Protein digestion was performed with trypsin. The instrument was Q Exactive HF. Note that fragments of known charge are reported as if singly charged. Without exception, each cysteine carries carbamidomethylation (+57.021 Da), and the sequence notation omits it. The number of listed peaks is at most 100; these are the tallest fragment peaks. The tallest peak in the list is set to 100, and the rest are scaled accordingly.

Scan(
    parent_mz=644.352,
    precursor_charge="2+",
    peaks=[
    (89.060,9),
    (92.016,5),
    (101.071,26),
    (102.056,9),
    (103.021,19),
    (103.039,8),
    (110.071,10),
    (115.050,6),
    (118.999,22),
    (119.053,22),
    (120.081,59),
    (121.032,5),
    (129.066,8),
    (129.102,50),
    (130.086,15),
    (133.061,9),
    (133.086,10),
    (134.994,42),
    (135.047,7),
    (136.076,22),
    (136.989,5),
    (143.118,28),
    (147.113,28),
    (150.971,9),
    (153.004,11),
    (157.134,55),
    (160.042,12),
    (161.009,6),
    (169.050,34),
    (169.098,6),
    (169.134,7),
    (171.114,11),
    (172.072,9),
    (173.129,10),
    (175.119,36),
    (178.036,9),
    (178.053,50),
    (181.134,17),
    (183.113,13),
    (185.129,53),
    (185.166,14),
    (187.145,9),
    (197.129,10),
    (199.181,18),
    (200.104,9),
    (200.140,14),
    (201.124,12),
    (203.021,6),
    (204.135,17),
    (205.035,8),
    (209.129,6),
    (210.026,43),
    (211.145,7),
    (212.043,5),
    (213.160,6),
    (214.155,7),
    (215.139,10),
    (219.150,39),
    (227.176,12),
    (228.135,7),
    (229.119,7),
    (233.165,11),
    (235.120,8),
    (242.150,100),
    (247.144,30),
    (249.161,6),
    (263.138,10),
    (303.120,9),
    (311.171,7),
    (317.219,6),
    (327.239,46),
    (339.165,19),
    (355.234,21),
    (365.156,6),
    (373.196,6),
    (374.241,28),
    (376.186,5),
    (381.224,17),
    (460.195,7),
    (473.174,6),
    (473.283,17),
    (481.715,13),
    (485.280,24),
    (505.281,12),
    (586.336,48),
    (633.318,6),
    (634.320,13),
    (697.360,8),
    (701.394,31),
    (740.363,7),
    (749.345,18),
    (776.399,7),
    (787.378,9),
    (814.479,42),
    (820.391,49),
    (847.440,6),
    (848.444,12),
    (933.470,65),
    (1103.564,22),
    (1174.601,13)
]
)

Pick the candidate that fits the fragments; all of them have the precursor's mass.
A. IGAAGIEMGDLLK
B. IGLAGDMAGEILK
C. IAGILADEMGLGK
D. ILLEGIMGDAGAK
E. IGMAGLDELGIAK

IAGILADEMGLGK (C). Per candidate, the matched b and y ions number 4 for A, 5 for B, 14 for C, 3 for D and 5 for E.

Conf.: high, 99%
Fragment ions: 102.056 = imm E; 129.102 = y1-H2O+; 130.086 = y1-NH3+; 147.113 = y1+; 157.134 = a2+; 185.129 = b2+; 204.135 = y2+; 214.155 = a3+; 228.135 = internal GLG; 242.150 = b3+; 317.219 = y3+; 327.239 = a4+; 355.234 = b4+; 374.241 = y4+; 505.281 = y5+; 634.320 = y6+; 749.345 = y7+; 820.391 = y8+; 933.470 = y9+; 1103.564 = y11+; 1174.601 = y12+